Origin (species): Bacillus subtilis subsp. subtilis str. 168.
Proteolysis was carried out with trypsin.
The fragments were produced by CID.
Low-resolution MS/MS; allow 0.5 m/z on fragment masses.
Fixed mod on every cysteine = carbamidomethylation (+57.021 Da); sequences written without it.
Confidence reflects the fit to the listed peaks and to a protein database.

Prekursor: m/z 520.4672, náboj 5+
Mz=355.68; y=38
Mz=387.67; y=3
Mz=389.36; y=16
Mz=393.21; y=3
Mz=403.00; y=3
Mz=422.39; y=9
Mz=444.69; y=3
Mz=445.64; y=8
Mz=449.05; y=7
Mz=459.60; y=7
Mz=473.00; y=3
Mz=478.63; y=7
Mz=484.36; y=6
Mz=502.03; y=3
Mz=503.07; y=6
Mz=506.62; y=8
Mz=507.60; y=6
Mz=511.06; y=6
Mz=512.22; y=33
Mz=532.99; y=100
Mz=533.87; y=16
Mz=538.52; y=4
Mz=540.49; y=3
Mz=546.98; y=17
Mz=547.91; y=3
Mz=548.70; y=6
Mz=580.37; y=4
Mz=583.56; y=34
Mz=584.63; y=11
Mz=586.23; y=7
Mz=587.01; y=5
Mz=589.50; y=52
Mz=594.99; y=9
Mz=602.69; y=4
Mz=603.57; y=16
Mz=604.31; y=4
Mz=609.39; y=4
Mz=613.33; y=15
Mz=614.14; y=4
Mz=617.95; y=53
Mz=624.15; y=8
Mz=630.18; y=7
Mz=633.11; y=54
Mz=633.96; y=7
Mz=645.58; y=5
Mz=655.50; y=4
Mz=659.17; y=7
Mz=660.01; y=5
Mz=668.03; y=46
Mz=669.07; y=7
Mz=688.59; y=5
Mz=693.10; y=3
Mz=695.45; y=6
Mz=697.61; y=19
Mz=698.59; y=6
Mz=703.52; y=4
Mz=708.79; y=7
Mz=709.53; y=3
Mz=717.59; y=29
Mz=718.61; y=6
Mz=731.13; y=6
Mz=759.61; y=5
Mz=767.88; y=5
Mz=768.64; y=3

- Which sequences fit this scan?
  MNYNIRGENIEVTPALKDHVER
Reliability: 99%

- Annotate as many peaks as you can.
  - 532.99: y9++
- 583.56: y10++
- 633.11: y11++
- 422.39: y11+++
- 697.61: y12++
- 546.98: b9++
- 603.57: b10++
- 668.03: b11++
- 717.59: b12++

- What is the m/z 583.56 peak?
  The ion observed at m/z 583.56 is y10++. It represents the last 10 residues (TPALKDHVER), charge 2+.